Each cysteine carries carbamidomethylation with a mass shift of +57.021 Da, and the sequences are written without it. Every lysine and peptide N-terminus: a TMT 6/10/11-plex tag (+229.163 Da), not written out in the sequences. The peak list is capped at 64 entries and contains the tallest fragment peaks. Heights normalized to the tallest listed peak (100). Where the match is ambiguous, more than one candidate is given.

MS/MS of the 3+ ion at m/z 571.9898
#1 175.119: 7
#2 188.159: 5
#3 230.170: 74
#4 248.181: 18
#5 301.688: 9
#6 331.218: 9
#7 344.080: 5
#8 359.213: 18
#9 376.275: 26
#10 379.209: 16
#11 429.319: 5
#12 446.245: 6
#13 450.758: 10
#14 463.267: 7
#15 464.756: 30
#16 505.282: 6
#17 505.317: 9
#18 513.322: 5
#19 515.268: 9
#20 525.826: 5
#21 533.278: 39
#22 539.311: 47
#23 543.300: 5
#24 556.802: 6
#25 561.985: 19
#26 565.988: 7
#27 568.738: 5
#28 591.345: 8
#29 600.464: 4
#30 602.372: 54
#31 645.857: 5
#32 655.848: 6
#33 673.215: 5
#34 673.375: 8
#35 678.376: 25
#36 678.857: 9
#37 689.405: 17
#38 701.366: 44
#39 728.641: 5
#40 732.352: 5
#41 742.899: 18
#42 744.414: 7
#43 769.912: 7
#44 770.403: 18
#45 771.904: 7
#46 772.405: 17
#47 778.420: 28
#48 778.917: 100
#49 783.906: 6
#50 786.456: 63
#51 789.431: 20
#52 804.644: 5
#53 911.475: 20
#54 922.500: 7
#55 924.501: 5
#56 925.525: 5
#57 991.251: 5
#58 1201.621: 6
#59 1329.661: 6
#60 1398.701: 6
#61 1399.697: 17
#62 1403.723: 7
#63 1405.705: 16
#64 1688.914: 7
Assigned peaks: 376.275 -> y1; 505.317 -> y2; 602.372 -> y3; 301.688 -> y3(2+); 689.405 -> y4; 786.456 -> y5; 591.345 -> y9(2+); 678.376 -> y11(2+); 359.213 -> b1; 446.245 -> b2; 533.278 -> b3; 701.366 -> b5; 772.405 -> b6; 464.756 -> b7(2+); 556.802 -> b9(2+); 925.525 -> y6-17; 463.267 -> y6-17(2+); 515.268 -> b3-18; 911.475 -> b7-17; 331.218 -> a1; 505.282 -> a3; 673.375 -> a5; 744.414 -> a6; 565.988 -> p-18(3+); 230.170 -> intact tag
Proposed sequence: ESSPAARPSPEK
How sure: 0.99
PTMs: only the fixed ones | Chemical formula: C68[13C]8H126N18[15N]2O24 | Monoisotopic mass: 1712.9463 Da | Backbone bonds with an ion: 10 of 11 | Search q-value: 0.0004 | Source protein: Centrosomal protein of 170 kDa protein B (CEP170B, Q9Y4F5) | Position in protein: 510-521 | Observed mass: 1712.948 Da | Order taken from the database: P4-A5

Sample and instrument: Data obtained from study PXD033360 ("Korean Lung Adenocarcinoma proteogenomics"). Material from Homo sapiens was analysed. The peptides come from proteins digested with trypsin. MS instrument: Q Exactive | fragmentation: HCD.